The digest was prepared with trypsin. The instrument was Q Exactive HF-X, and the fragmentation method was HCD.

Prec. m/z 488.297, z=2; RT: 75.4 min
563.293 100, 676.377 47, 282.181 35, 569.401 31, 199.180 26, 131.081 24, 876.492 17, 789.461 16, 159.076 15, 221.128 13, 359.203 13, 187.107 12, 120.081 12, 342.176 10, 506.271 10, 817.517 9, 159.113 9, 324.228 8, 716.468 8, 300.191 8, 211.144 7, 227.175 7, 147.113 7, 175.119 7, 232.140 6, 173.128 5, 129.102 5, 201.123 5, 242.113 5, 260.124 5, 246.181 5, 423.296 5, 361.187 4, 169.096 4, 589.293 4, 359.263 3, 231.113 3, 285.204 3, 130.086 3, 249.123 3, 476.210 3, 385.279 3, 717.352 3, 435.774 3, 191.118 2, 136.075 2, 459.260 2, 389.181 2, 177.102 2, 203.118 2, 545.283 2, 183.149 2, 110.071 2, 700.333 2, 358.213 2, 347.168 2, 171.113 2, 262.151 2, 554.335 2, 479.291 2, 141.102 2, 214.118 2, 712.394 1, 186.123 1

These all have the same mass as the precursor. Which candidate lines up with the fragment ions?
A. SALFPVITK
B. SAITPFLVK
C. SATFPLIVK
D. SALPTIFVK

Option C: SATFPLIVK.

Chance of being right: 99%
Peaks accounted for: 569.401 [y5], 131.081 [a2], 159.076 [b2], 120.081 [F immonium], 817.517 [y7], 324.228 [int PLI], 716.468 [y6], 147.113 [y1], 129.102 [y1-H2O], 242.113 [b3-H2O], 260.124 [b3], 246.181 [y2], 423.296 [int PLIV], 359.263 [y3], 285.204 [y5++], 130.086 [y1-NH3], 435.774 [y8-H2O++], 459.260 [int TFPL], 389.181 [b4-H2O], 358.213 [int FPL], 479.291 [prec-H2O++]